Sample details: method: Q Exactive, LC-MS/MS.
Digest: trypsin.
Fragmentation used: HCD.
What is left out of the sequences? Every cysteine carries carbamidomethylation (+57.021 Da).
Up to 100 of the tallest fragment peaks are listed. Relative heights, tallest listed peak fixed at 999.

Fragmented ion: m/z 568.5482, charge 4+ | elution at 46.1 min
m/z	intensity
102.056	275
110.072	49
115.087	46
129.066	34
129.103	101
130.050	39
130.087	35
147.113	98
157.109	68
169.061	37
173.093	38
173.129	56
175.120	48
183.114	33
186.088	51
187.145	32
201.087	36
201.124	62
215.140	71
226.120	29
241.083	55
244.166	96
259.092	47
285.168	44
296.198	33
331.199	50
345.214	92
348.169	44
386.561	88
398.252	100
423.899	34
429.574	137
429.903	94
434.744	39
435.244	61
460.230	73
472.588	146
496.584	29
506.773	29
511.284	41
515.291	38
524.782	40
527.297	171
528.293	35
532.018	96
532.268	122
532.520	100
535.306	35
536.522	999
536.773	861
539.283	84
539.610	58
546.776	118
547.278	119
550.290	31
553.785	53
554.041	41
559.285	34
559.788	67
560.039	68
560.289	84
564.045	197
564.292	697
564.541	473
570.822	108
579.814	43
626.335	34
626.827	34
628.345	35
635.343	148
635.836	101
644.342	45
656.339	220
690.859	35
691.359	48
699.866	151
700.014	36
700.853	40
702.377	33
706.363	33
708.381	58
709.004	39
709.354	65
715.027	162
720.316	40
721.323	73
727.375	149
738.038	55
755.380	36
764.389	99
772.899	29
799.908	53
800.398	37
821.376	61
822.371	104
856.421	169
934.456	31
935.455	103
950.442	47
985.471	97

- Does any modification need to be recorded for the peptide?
  Negative.

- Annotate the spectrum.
  - 147.113: y1
- 386.561: y10³⁺
- 429.574: y11³⁺
- 708.381: y12²⁺
- 472.588: y12³⁺
- 772.899: y13²⁺
- 539.283: y14³⁺
- 285.168: b2
- 398.252: b3
- 527.297: b4
- 656.339: b5
- 727.375: b6
- 856.421: b7
- 985.471: b8
- 129.103: y1-H2O
- 130.087: y1-NH3
- 535.306: y9-NH3²⁺
- 570.822: y10-NH3²⁺
- 635.343: y11-NH3²⁺
- 699.866: y12-NH3²⁺
- 764.389: y13-NH3²⁺
- 799.908: y14-NH3²⁺
- 628.345: a5
- 564.045: prec-H2O⁴⁺
- 564.292: prec-NH3⁴⁺
- 102.056: immonium E
- 564.541: prec-NH3⁴⁺ isotope

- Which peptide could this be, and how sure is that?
  RQLEEAEEEAQRANASRRK
Posterior probability: 99%

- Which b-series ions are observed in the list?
  b2, b3, b4, b5, b6, b7 and b8.

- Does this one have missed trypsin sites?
  The missed-cleavage count is 4, with no cut after R1, R12, R17 and R18.

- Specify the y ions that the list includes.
  y1, y10, y11, y12, y13 and y14.